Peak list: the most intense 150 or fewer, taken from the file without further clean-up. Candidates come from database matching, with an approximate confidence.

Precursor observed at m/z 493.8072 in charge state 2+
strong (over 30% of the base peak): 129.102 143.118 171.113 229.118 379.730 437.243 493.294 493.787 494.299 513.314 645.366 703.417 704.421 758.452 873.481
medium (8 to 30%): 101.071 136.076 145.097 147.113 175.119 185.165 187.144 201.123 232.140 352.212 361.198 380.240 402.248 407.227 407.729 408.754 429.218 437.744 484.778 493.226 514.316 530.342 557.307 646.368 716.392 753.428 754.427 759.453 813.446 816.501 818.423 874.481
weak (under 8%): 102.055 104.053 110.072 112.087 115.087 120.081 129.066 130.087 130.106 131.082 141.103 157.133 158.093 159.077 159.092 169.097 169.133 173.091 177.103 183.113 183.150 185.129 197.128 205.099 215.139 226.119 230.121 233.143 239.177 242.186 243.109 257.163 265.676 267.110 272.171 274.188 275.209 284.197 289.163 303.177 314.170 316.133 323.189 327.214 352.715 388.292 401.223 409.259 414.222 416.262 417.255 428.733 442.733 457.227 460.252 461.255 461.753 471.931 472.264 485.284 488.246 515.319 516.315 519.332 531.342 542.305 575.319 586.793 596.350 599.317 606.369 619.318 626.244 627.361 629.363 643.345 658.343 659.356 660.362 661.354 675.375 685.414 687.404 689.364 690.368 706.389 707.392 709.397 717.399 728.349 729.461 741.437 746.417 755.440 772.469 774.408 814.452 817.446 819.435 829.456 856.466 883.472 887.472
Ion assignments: [(104.053, "immonium M"), (129.102, "y1-H2O"), (130.087, "y1-NH3"), (130.106, "y1-H2O isotope"), (143.118, "a2"), (147.113, "y1"), (171.113, "b2"), (275.209, "y2"), (284.197, "b3"), (316.133, "PSM internal"), (352.212, "y6 2+"), (352.715, "y6 2+ isotope"), (388.292, "y3"), (408.754, "y7 2+"), (409.259, "y7 2+ isotope"), (429.218, "IPSM internal"), (519.332, "y4"), (599.317, "b6"), (606.369, "y5"), (685.414, "y6-H2O"), (703.417, "y6"), (704.421, "y6 isotope"), (816.501, "y7")]
Rank 1: AVIPSMIKK, very strong, 99%
Chemical formula: C45H83N11O11S
Mass error: +0.4 ppm
Matched intensity: 24%
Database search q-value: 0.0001
Probable second peptide in the scan: IDLDKLNR (2+, m/z 493.79): y1 175.119, b2 229.118, y2 289.163, y3 402.248, b4 457.227, y4 530.342, y5 645.366, y6 758.452, y7 873.481

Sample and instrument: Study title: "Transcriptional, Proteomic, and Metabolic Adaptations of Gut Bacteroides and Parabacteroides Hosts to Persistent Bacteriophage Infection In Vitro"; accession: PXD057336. Protease for the digest: trypsin. How were the spectra acquired? On Orbitrap Exploris 480, using HCD.